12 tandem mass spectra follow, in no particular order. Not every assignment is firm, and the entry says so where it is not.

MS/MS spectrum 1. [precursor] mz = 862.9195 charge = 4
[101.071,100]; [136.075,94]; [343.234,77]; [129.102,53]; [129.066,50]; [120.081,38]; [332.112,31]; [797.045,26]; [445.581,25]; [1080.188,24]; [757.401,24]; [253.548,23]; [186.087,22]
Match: AGQTDDLEQTINYAELYHVC[+71.0371]KDIVEGEPVK
Est. probability: 60%
Runners-up: another sequence or form, probability 40%
Peak annotations:
[101.071,100] "a_2"; [136.075,94] "Imm-Y"; [343.234,77] "y_3"; [129.102,53] "y_1-H2O"; [129.066,50] "b_2"; [120.081,38] "?"; [332.112,31] "?"; [797.045,26] "?"; [445.581,25] "?"; [1080.188,24] "?"; [757.401,24] "y_7"; [253.548,23] "?"; [186.087,22] "int GQ"

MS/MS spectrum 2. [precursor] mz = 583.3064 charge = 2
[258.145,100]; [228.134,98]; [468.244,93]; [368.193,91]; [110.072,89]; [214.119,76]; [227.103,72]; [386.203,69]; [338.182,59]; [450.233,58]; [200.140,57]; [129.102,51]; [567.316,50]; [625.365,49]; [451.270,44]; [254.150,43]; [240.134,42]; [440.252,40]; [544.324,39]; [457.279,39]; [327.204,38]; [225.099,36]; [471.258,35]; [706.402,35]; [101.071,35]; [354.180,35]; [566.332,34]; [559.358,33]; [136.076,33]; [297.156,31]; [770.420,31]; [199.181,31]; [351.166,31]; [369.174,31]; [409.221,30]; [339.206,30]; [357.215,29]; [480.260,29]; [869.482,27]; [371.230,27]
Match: MSQLM(ox)GIITR
Est. probability: 60%
Runners-up: another sequence or form, probability 40%
Peak annotations:
[258.145,100] "?"; [228.134,98] "?"; [468.244,93] "?"; [368.193,91] "?"; [110.072,89] "?"; [214.119,76] "?"; [227.103,72] "?"; [386.203,69] "?"; [338.182,59] "?"; [450.233,58] "?"; [200.140,57] "?"; [129.102,51] "?"; [567.316,50] "?"; [625.365,49] "?"; [451.270,44] "?"; [254.150,43] "?"; [240.134,42] "?"; [440.252,40] "?"; [544.324,39] "?"; [457.279,39] "?"; [327.204,38] "?"; [225.099,36] "?"; [471.258,35] "?"; [706.402,35] "y_6"; [101.071,35] "Imm-Q"; [354.180,35] "?"; [566.332,34] "?"; [559.358,33] "y_5"; [136.076,33] "?"; [297.156,31] "?"; [770.420,31] "?"; [199.181,31] "?"; [351.166,31] "?"; [369.174,31] "?"; [409.221,30] "?"; [339.206,30] "?"; [357.215,29] "?"; [480.260,29] "?"; [869.482,27] "?"; [371.230,27] "?"

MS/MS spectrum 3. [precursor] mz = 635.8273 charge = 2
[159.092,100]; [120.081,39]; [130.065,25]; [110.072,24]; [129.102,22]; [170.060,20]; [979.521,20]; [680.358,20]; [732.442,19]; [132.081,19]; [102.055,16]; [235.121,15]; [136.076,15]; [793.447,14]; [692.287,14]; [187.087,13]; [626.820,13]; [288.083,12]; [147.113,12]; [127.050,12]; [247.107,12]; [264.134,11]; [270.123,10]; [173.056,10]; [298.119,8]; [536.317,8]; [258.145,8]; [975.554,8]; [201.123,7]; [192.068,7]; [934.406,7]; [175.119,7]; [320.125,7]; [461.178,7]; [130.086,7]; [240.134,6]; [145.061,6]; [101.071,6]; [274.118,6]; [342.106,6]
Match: QYWIEYLQK
Est. probability: 99%
Runners-up: none
Peak annotations:
[159.092,100] "Imm-W"; [120.081,39] "?"; [130.065,25] "?"; [110.072,24] "?"; [129.102,22] "y_1-H2O"; [170.060,20] "?"; [979.521,20] "y_7"; [680.358,20] "y_5"; [732.442,19] "?"; [132.081,19] "?"; [102.055,16] "Imm-E"; [235.121,15] "?"; [136.076,15] "Imm-Y"; [793.447,14] "y_6"; [692.287,14] "?"; [187.087,13] "?"; [626.820,13] "prec-H2O^2"; [288.083,12] "?"; [147.113,12] "y_1"; [127.050,12] "?"; [247.107,12] "?"; [264.134,11] "a_2"; [270.123,10] "?"; [173.056,10] "?"; [298.119,8] "?"; [536.317,8] "?"; [258.145,8] "y_2-NH3"; [975.554,8] "?"; [201.123,7] "?"; [192.068,7] "?"; [934.406,7] "?"; [175.119,7] "?"; [320.125,7] "?"; [461.178,7] "b_3-NH3"; [130.086,7] "y_1-NH3"; [240.134,6] "?"; [145.061,6] "?"; [101.071,6] "a_1"; [274.118,6] "b_2-H2O"; [342.106,6] "?"

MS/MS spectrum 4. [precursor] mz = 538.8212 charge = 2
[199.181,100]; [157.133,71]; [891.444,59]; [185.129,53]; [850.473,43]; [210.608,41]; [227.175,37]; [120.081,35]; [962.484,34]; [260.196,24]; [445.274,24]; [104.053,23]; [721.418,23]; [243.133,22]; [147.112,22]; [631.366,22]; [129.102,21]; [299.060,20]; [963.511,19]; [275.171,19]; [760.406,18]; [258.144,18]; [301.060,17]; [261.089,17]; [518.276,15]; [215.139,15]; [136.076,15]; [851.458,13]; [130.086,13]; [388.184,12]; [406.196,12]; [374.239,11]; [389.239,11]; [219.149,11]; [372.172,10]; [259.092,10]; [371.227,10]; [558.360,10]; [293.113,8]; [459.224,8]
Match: ILEYLAVQK
Est. probability: 99%
Runners-up: none
Peak annotations:
[199.181,100] "a_2"; [157.133,71] "?"; [891.444,59] "?"; [185.129,53] "?"; [850.473,43] "y_7"; [210.608,41] "?"; [227.175,37] "b_2"; [120.081,35] "?"; [962.484,34] "?"; [260.196,24] "?"; [445.274,24] "y_4"; [104.053,23] "?"; [721.418,23] "y_6"; [243.133,22] "?"; [147.112,22] "y_1"; [631.366,22] "?"; [129.102,21] "y_1-H2O"; [299.060,20] "?"; [963.511,19] "?"; [275.171,19] "y_2"; [760.406,18] "?"; [258.144,18] "y_2-NH3"; [301.060,17] "?"; [261.089,17] "?"; [518.276,15] "?"; [215.139,15] "?"; [136.076,15] "Imm-Y"; [851.458,13] "?"; [130.086,13] "y_1-NH3"; [388.184,12] "int LEY-H2O"; [406.196,12] "int LEY"; [374.239,11] "y_3"; [389.239,11] "?"; [219.149,11] "?"; [372.172,10] "?"; [259.092,10] "?"; [371.227,10] "?"; [558.360,10] "y_5"; [293.113,8] "?"; [459.224,8] "?"

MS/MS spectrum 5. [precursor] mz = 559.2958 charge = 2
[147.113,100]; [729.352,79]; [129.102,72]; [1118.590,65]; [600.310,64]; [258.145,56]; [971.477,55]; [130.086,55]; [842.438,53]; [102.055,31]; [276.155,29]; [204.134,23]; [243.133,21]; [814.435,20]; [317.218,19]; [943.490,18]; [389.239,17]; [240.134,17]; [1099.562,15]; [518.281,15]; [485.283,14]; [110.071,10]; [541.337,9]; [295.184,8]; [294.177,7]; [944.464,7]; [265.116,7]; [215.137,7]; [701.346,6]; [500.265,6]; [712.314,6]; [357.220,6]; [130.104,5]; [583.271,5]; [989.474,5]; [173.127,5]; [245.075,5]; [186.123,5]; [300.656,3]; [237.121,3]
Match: RTVQDELEK
Est. probability: 99%
Runners-up: none
Peak annotations:
[147.113,100] "y_1"; [729.352,79] "b_6"; [129.102,72] "y_1-H2O"; [1118.590,65] "?"; [600.310,64] "b_5"; [258.145,56] "y_2-H2O"; [971.477,55] "b_8"; [130.086,55] "y_1-NH3"; [842.438,53] "b_7"; [102.055,31] "Imm-E"; [276.155,29] "y_2"; [204.134,23] "?"; [243.133,21] "int EL"; [814.435,20] "?"; [317.218,19] "?"; [943.490,18] "a_8"; [389.239,17] "y_3"; [240.134,17] "?"; [1099.562,15] "?"; [518.281,15] "y_4"; [485.283,14] "b_4"; [110.071,10] "?"; [541.337,9] "?"; [295.184,8] "?"; [294.177,7] "?"; [944.464,7] "y_8-NH3"; [265.116,7] "?"; [215.137,7] "int EL-CO"; [701.346,6] "?"; [500.265,6] "?"; [712.314,6] "?"; [357.220,6] "?"; [130.104,5] "y_1-H2O iso1"; [583.271,5] "?"; [989.474,5] "?"; [173.127,5] "?"; [245.075,5] "int DE"; [186.123,5] "?"; [300.656,3] "b_5^2"; [237.121,3] "?"

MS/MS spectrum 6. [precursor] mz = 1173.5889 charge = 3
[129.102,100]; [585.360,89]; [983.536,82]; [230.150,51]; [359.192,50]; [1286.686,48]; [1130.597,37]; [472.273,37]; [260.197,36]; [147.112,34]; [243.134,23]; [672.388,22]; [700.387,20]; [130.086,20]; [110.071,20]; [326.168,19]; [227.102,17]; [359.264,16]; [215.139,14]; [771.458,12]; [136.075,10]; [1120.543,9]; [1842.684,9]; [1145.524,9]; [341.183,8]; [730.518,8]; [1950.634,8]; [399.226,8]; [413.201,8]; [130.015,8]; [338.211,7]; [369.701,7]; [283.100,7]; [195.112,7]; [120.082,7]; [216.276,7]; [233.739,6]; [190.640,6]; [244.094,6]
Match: TKEILDQGMESDGFIFNLGHGVFPDVSPEVLK
Est. probability: 90%
Runners-up: none
Peak annotations:
[129.102,100] "y_1-H2O"; [585.360,89] "b_5"; [983.536,82] "y_9"; [230.150,51] "b_2"; [359.192,50] "b_3"; [1286.686,48] "y_12"; [1130.597,37] "y_10"; [472.273,37] "b_4"; [260.197,36] "y_2"; [147.112,34] "y_1"; [243.134,23] "int EI"; [672.388,22] "y_6"; [700.387,20] "b_6"; [130.086,20] "y_1-NH3"; [110.071,20] "Imm-H"; [326.168,19] "int PEV"; [227.102,17] "int PE"; [359.264,16] "y_3"; [215.139,14] "int EI-CO"; [771.458,12] "y_7"; [136.075,10] "?"; [1120.543,9] "?"; [1842.684,9] "?"; [1145.524,9] "b_21^2"; [341.183,8] "b_3-H2O"; [730.518,8] "?"; [1950.634,8] "?"; [399.226,8] "?"; [413.201,8] "int VSPE"; [130.015,8] "?"; [338.211,7] "?"; [369.701,7] "?"; [283.100,7] "?"; [195.112,7] "?"; [120.082,7] "Imm-F"; [216.276,7] "?"; [233.739,6] "?"; [190.640,6] "?"; [244.094,6] "int DQ"

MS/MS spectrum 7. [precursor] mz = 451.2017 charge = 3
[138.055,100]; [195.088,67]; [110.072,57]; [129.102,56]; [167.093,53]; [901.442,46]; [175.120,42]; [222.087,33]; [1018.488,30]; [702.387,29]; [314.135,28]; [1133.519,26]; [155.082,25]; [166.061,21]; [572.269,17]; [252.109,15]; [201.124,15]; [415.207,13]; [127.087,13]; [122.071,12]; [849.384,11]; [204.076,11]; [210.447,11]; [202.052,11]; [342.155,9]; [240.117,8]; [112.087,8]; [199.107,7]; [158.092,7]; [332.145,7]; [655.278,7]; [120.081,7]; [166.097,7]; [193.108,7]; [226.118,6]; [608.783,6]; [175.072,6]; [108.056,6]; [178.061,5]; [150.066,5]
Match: AM(ox)DSNDLERER
Est. probability: 90%
Runners-up: none
Peak annotations:
[138.055,100] "?"; [195.088,67] "?"; [110.072,57] "?"; [129.102,56] "?"; [167.093,53] "?"; [901.442,46] "?"; [175.120,42] "y_1"; [222.087,33] "?"; [1018.488,30] "y_8"; [702.387,29] "y_5"; [314.135,28] "?"; [1133.519,26] "y_9"; [155.082,25] "b_2-CH4SO"; [166.061,21] "?"; [572.269,17] "y_4-NH3"; [252.109,15] "?"; [201.124,15] "?"; [415.207,13] "?"; [127.087,13] "?"; [122.071,12] "?"; [849.384,11] "?"; [204.076,11] "?"; [210.447,11] "?"; [202.052,11] "?"; [342.155,9] "?"; [240.117,8] "?"; [112.087,8] "Imm-R-NH3"; [199.107,7] "?"; [158.092,7] "y_1-NH3"; [332.145,7] "?"; [655.278,7] "?"; [120.081,7] "?"; [166.097,7] "?"; [193.108,7] "?"; [226.118,6] "?"; [608.783,6] "?"; [175.072,6] "?"; [108.056,6] "?"; [178.061,5] "?"; [150.066,5] "?"

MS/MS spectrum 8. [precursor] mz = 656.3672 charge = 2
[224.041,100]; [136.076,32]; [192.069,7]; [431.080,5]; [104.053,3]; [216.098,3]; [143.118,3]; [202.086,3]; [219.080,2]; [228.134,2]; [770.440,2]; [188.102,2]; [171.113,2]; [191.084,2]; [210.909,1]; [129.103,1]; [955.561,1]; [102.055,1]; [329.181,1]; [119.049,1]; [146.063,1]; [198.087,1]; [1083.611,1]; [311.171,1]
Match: NTLNVLPAVNEK
Est. probability: 90%
Runners-up: none
Peak annotations:
[224.041,100] "?"; [136.076,32] "?"; [192.069,7] "?"; [431.080,5] "?"; [104.053,3] "?"; [216.098,3] "b_2"; [143.118,3] "?"; [202.086,3] "?"; [219.080,2] "?"; [228.134,2] "?"; [770.440,2] "y_7"; [188.102,2] "a_2"; [171.113,2] "?"; [191.084,2] "?"; [210.909,1] "?"; [129.103,1] "y_1-H2O"; [955.561,1] "?"; [102.055,1] "Imm-E"; [329.181,1] "b_3"; [119.049,1] "?"; [146.063,1] "?"; [198.087,1] "b_2-H2O"; [1083.611,1] "?"; [311.171,1] "b_3-H2O"

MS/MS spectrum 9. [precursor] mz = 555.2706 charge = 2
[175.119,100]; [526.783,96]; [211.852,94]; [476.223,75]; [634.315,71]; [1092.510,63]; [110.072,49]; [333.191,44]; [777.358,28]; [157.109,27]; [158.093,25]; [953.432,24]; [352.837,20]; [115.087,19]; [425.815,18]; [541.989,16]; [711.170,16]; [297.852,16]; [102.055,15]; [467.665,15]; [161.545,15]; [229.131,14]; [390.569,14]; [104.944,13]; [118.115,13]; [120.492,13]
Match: RGFDTAESAR
Est. probability: 90%
Runners-up: none
Peak annotations:
[175.119,100] "y_1"; [526.783,96] "?"; [211.852,94] "?"; [476.223,75] "b_4"; [634.315,71] "y_6"; [1092.510,63] "?"; [110.072,49] "?"; [333.191,44] "y_3"; [777.358,28] "b_7"; [157.109,27] "y_1-H2O"; [158.093,25] "y_1-NH3"; [953.432,24] "y_9"; [352.837,20] "?"; [115.087,19] "?"; [425.815,18] "?"; [541.989,16] "?"; [711.170,16] "?"; [297.852,16] "?"; [102.055,15] "Imm-E"; [467.665,15] "?"; [161.545,15] "?"; [229.131,14] "y_2-NH3"; [390.569,14] "?"; [104.944,13] "?"; [118.115,13] "?"; [120.492,13] "?"

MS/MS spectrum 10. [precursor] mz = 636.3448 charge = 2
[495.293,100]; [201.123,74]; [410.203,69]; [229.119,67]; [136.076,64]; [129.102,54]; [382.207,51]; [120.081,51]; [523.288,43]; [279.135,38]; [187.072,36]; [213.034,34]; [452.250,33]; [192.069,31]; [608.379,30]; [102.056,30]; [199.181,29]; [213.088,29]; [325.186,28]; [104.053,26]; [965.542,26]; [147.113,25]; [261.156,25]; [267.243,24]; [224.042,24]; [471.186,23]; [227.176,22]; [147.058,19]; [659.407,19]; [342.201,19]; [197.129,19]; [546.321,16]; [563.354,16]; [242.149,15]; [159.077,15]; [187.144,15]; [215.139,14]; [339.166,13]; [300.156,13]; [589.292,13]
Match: DLLIEVDGGVNK
Est. probability: 90%
Runners-up: none
Peak annotations:
[495.293,100] "?"; [201.123,74] "a_2"; [410.203,69] "?"; [229.119,67] "b_2"; [136.076,64] "?"; [129.102,54] "y_1-H2O"; [382.207,51] "?"; [120.081,51] "?"; [523.288,43] "?"; [279.135,38] "?"; [187.072,36] "?"; [213.034,34] "?"; [452.250,33] "?"; [192.069,31] "?"; [608.379,30] "?"; [102.056,30] "Imm-E"; [199.181,29] "?"; [213.088,29] "?"; [325.186,28] "?"; [104.053,26] "?"; [965.542,26] "?"; [147.113,25] "y_1"; [261.156,25] "y_2"; [267.243,24] "?"; [224.042,24] "?"; [471.186,23] "?"; [227.176,22] "?"; [147.058,19] "?"; [659.407,19] "?"; [342.201,19] "b_3"; [197.129,19] "?"; [546.321,16] "?"; [563.354,16] "?"; [242.149,15] "?"; [159.077,15] "?"; [187.144,15] "?"; [215.139,14] "?"; [339.166,13] "?"; [300.156,13] "?"; [589.292,13] "y_6"

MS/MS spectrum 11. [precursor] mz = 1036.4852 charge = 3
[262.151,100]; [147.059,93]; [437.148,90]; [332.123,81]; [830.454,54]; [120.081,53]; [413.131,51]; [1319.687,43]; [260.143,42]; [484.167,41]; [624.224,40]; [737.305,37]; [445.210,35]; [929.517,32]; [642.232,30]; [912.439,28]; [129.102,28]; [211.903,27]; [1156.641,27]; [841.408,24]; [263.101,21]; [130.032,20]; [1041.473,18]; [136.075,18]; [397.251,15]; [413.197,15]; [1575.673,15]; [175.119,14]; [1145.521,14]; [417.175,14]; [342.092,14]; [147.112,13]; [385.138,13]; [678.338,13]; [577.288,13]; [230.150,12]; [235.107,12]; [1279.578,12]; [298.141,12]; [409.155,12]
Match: FDC[+71.0371]IEIDSPLVTKEEFEEAYTSLDSR
Est. probability: 90%
Runners-up: none
Peak annotations:
[262.151,100] "y_2"; [147.059,93] "?"; [437.148,90] "b_3"; [332.123,81] "?"; [830.454,54] "?"; [120.081,53] "Imm-F"; [413.131,51] "?"; [1319.687,43] "?"; [260.143,42] "?"; [484.167,41] "?"; [624.224,40] "?"; [737.305,37] "?"; [445.210,35] "?"; [929.517,32] "?"; [642.232,30] "?"; [912.439,28] "y_8"; [129.102,28] "?"; [211.903,27] "?"; [1156.641,27] "?"; [841.408,24] "y_7"; [263.101,21] "b_2"; [130.032,20] "?"; [1041.473,18] "y_9"; [136.075,18] "Imm-Y"; [397.251,15] "?"; [413.197,15] "?"; [1575.673,15] "y_13"; [175.119,14] "y_1"; [1145.521,14] "?"; [417.175,14] "?"; [342.092,14] "?"; [147.112,13] "?"; [385.138,13] "?"; [678.338,13] "y_6"; [577.288,13] "y_5"; [230.150,12] "?"; [235.107,12] "a_2"; [1279.578,12] "?"; [298.141,12] "?"; [409.155,12] "a_3"

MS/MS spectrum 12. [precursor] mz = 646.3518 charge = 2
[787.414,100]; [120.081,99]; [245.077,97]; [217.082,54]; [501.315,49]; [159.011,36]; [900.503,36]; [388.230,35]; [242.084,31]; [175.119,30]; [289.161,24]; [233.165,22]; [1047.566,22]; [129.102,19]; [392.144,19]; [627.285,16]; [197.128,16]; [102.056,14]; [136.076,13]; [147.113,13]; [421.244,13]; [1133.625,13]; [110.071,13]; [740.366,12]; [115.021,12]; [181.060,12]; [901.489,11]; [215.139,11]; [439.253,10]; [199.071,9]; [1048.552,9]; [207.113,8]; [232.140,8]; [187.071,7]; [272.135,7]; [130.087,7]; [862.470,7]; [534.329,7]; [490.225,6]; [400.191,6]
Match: (pyro)-QILTILHEEGR
Est. probability: 90%
Runners-up: none
Peak annotations:
[787.414,100] "?"; [120.081,99] "?"; [245.077,97] "?"; [217.082,54] "?"; [501.315,49] "?"; [159.011,36] "?"; [900.503,36] "?"; [388.230,35] "?"; [242.084,31] "?"; [175.119,30] "y_1"; [289.161,24] "?"; [233.165,22] "?"; [1047.566,22] "?"; [129.102,19] "?"; [392.144,19] "?"; [627.285,16] "y_5"; [197.128,16] "a_2"; [102.056,14] "Imm-E"; [136.076,13] "?"; [147.113,13] "?"; [421.244,13] "b_4-H2O"; [1133.625,13] "?"; [110.071,13] "Imm-H"; [740.366,12] "y_6"; [115.021,12] "?"; [181.060,12] "?"; [901.489,11] "?"; [215.139,11] "?"; [439.253,10] "b_4"; [199.071,9] "?"; [1048.552,9] "?"; [207.113,8] "b_2-H2O"; [232.140,8] "y_2"; [187.071,7] "?"; [272.135,7] "?"; [130.087,7] "?"; [862.470,7] "?"; [534.329,7] "b_5-H2O"; [490.225,6] "y_4"; [400.191,6] "?"

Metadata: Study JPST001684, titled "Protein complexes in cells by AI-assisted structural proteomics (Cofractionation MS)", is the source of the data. Material from Bacillus subtilis subsp. subtilis str. 168 was analysed. B. subtilis 168 cells crosslinked in cell with DSSO or untreated, lysed, native size-exclusion co-fractionation, trypsin digestion, C18 cleanup; label-free LC-MS/MS on Q Exactive HF with Ultimate 3000, 90 min gradient; MaxQuant peak lists. Proteins were digested with trypsin.